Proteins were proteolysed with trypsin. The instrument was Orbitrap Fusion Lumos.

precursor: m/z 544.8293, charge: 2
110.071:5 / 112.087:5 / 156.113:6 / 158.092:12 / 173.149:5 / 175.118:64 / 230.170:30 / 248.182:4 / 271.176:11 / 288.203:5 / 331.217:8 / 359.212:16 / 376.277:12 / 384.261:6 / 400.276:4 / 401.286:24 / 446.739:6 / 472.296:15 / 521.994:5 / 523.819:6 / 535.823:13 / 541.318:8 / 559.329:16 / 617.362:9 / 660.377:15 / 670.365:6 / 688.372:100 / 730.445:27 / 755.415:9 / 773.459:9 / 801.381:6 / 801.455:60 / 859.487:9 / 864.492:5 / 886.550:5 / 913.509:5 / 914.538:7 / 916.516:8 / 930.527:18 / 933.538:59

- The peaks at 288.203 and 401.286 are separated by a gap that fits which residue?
  A residue mass of 113.084, that of leucine or isoleucine (L/I), matches the observed gap of 113.083.

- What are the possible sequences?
  (+229.16)-ELSELLR (fairly high, 90%)

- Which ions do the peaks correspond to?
    112.087 imm(R-NH3)
  158.092 y1-NH3
  175.118 y1
  230.170 intact tag
  271.176 y2-NH3
  288.203 y2
  331.217 a1
  359.212 b1
  384.261 y3-NH3
  401.286 y3
  472.296 b2
  535.823 prec-H2O^2
  541.318 b3-H2O
  559.329 b3
  617.362 y5
  660.377 a4
  670.365 b4-H2O
  688.372 b4
  730.445 y6
  773.459 a5
  801.455 b5
  914.538 b6

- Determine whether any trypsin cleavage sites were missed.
  No.

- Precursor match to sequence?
  Error in ppm: 0.0 (calculated m/z 544.8293).

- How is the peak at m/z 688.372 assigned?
  Assignment for m/z 688.372: b4, i.e. the first 4 residues (ELSE), charge 1+.